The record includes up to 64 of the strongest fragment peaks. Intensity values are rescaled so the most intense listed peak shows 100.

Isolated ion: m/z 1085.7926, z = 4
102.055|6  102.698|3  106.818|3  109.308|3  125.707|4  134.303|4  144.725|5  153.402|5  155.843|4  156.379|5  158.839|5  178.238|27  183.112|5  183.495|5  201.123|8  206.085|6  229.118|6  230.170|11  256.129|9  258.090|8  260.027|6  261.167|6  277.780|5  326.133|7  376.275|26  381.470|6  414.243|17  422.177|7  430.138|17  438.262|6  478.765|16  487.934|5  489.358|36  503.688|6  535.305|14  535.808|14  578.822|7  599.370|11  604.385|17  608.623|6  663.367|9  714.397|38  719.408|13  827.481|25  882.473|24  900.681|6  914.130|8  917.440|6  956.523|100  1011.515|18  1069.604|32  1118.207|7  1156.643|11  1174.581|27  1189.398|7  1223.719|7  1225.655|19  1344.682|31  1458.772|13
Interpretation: (tmt)-QIQDLEISSVEVDPC(cam)GDAQAAAEGAVLGLYEYDDLK(tmt) (probable, 90%)
Chemical formula: C183[13C]8H301N43[15N]2O67S
Monoisotopic mass: 4339.1459 Da
Share of listed intensity explained: 63%
Cleavages seen: 14 of 35
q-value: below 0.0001
From protein: Cytosol aminopeptidase (LAP3, A0ABI7ZES9)
Fragment matches: 102.055 immonium E | 183.112 IS-H2O internal | 201.123 IS internal | 229.118 DL internal | 230.170 tag ion | 258.090 PC(cam) internal | 376.275 y(1) | 430.138 DPC(cam)G internal | 489.358 y(2) | 599.370 b(3) | 604.385 y(3) | 714.397 b(4) | 719.408 y(4) | 827.481 b(5) | 882.473 y(5) | 956.523 b(6) | 1011.515 y(6) | 1069.604 b(7) | 1156.643 b(8) | 1174.581 y(7) | 1225.655 b(9)-H2O | 1344.682 y(9)

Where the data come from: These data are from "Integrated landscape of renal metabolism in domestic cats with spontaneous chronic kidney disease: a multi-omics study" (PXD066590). The sample originates from Felis catus. Conditions of this sample: material: kidney cortex. Enzyme used for proteolysis: trypsin. MS used: Orbitrap Fusion Lumos.